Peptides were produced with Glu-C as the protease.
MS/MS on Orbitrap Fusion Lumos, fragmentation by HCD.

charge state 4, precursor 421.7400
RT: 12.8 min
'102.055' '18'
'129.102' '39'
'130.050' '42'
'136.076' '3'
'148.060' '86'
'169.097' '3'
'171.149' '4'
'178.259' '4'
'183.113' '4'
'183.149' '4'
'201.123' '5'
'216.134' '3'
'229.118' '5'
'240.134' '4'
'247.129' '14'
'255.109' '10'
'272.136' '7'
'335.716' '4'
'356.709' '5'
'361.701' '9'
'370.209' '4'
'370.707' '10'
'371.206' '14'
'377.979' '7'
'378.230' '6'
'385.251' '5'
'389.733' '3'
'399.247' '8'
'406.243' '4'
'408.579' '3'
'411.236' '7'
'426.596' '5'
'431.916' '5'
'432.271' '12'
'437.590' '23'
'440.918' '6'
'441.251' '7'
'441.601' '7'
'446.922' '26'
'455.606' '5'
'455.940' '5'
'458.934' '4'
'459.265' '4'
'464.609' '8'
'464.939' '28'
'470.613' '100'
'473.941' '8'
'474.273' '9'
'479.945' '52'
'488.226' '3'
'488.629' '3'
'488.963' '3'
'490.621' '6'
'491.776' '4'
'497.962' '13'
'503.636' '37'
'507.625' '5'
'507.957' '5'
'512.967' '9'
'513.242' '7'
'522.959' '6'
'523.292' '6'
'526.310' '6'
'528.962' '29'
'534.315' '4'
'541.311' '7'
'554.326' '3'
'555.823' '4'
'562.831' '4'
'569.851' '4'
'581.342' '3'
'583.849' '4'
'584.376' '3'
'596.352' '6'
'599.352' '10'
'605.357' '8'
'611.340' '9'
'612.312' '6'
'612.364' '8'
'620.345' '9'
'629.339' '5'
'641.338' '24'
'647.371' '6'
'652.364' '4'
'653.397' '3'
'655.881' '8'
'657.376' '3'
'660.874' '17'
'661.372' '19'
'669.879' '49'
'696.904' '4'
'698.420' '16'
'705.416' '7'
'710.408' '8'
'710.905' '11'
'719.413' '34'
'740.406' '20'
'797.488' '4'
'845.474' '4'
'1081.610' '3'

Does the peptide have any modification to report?
No, none.

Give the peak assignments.
148.060 y(1)
247.129 y(2)
845.474 y(7)
657.376 y(12)++
490.621 y(13)+++
528.962 y(14)+++
371.206 b(3)
612.312 b(6)
740.406 b(7)
370.707 b(7)++
1081.610 b(10)
541.311 b(10)++
605.357 b(11)++
669.879 b(12)++
446.922 b(12)+++
719.413 b(13)++
479.945 b(13)+++
512.967 b(14)+++
130.050 y(1)-H2O
229.118 y(2)-H2O
361.701 b(7)-H2O++
411.236 b(8)-H2O++
596.352 b(11)-H2O++
660.874 b(12)-H2O++
661.372 b(12)-NH3++
710.408 b(13)-H2O++
710.905 b(13)-NH3++
216.134 internal SK
272.136 internal DR
370.209 internal PGSK
102.055 imm. E

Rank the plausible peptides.
  VDRPGSKVNKKEVVE [confident]